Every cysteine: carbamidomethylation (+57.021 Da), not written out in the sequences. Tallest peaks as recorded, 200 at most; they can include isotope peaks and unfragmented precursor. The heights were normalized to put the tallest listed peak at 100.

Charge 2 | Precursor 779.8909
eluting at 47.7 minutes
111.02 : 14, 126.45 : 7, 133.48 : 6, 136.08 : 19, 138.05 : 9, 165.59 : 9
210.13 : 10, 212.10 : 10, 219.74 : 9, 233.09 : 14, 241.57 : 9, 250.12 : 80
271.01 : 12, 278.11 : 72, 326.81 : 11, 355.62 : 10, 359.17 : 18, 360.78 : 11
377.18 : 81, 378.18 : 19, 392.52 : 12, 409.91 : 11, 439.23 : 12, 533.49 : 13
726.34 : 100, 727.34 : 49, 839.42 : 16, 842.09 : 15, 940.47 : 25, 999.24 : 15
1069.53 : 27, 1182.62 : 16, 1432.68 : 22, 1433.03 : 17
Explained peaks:
| m/z | ion |
|---|---|
| 726.34 | y6 |
| 377.18 | b3 |
| 250.12 | a2 |
| 278.11 | b2 |
| 727.34 | y6 13C |
| 1069.53 | y9 |
| 940.47 | y8 |
| 136.08 | Imm-Y |
| 378.18 | b3 13C |
| 359.17 | b3-H2O |
| 839.42 | y7 |
| 1182.62 | y10 |
| 439.23 | y3 |
Ranking:
- NYVLQ[Deamidated]TLGTETYR	very high
Modifications: deamidation on Q5 | Monoisotopic mass: 1557.7675 Da | Mass error: -0.2 ppm | Matched intensity: 69% | Bond coverage: 7 of 12

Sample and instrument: The sample originates from Homo sapiens. Enzyme: trypsin. Frag. method: HCD.